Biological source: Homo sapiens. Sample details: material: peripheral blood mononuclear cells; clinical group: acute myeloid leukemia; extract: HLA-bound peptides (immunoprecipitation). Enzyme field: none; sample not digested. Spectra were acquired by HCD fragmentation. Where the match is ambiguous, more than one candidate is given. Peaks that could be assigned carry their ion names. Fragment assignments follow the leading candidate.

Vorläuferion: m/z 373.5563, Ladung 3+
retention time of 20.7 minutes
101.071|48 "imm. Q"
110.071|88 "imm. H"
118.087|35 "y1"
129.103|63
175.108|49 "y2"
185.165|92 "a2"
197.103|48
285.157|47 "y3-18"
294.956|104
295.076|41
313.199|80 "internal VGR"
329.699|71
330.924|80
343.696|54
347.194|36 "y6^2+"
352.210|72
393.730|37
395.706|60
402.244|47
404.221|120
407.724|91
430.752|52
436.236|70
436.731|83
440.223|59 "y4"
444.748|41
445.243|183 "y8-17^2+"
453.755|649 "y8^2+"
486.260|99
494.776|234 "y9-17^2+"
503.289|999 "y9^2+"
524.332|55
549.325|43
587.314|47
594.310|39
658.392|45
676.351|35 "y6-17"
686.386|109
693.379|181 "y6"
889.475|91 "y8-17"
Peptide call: IVGRPRHQGV, 99%
Formula: C48H83N19O12
Share of listed intensity explained: 65%
Cleavages seen: 6 of 9
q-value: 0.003
Precursor neutral mass: 1117.647 Da